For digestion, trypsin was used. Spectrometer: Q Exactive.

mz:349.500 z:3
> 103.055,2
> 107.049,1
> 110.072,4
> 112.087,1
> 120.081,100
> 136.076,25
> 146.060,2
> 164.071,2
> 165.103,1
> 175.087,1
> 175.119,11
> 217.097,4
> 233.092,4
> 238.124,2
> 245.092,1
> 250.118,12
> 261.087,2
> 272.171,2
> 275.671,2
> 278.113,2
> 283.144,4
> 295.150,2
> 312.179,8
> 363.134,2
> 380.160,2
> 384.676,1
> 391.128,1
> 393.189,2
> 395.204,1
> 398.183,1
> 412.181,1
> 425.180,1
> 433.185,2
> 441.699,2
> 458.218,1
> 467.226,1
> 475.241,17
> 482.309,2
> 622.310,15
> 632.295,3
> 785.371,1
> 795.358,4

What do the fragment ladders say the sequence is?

The precursor is at m/z 349.500, its charge is 3+, and its neutral mass is 1045.478 Da.

Series: y; read from: C-terminus; start: water plus a proton (19.018):
y1 175.119: +156.101 = R
y2 312.179: +137.060 = H
y3 475.241: +163.062 = Y
y4 622.310: +147.069 = F
y5 785.371: +163.061 = Y
Delta (MH+ - last y): 261.11 = a gap, perhaps F + N

These steps get as far as [261.11 Da]YFYHR, leaving the gaps open.

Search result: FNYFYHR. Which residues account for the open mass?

- FN: calculated 261.111, observed 261.11
Calculated mass 1045.477 Da; observed 1045.478 Da.

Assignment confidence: 0.99
Fragment annotation: 110.07: Imm-H; 112.09: Imm-R-NH3; 120.08: Imm-F; 136.08: Imm-Y; 175.12: y1; 238.12: y3 2+; 245.09: b2-NH3; 250.12: internal-NY-CO; 278.11: internal-NY; 295.15: y2-NH3; 312.18: y2; 384.68: y5-NH3 2+; 393.19: y5 2+; 425.18: b3; 441.70: y6-NH3 2+; 458.22: y3-NH3; 475.24: y3; 622.31: y4; 785.37: y5